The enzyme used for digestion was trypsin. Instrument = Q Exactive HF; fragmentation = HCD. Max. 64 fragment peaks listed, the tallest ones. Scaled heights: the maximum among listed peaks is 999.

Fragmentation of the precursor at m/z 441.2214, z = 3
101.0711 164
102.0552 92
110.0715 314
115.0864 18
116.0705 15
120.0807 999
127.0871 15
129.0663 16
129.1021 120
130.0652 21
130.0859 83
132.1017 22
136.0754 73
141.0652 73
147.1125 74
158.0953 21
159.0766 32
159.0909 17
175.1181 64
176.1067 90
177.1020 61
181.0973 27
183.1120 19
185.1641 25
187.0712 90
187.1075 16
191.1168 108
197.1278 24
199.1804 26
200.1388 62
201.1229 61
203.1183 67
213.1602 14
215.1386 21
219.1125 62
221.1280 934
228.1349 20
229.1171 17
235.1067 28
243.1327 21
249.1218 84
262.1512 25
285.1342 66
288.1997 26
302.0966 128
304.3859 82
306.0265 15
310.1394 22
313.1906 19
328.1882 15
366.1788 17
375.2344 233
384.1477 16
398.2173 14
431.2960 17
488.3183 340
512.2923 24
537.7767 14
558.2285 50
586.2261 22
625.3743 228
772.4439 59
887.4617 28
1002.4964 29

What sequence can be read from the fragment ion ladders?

From precursor m/z 441.2214 and charge 3+, the neutral mass comes to 1320.642 Da.

Reading from the C-terminal end, the y series starts at water plus a proton (19.018):
y1 132.1017: +113.0839 = L/I
y2 288.1997: +156.0980 = R
y3 375.2344: +87.0347 = S
y4 488.3183: +113.0839 = L/I
y5 625.3743: +137.0560 = H
y6 772.4439: +147.0696 = F
y7 887.4617: +115.0178 = D
y8 1002.4964: +115.0347 = D
Gap from the last y ion to MH+: 319.15 = maybe R + Y; order not shown

So far the sequence reads [gap 319.15]DDFHLSRL, with masses in place of the unread parts. L stands for leucine or isoleucine, which have the same mass.

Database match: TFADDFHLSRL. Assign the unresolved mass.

- TFA: calculated 319.153, observed 319.15
Whole peptide: calculated 1320.646 Da, measured 1320.642.

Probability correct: 0.99
Explained peaks: 120.08 = F immonium; 221.13 = a(2); 488.32 = y(4); 110.07 = H immonium; 375.23 = y(3); 625.37 = y(5); 302.10 = int ADD; 191.12 = int FA-CO; 187.07 = int AD; 249.12 = b(2); 285.13 = int FH; 219.11 = int FA; 201.12 = int LS; 772.44 = y(6); 159.08 = int AD-CO; 1002.50 = y(8); 887.46 = y(7); 288.20 = y(2); 132.10 = y(1); 183.11 = int LS-H2O; 313.19 = y(5)^2; 398.22 = int FHL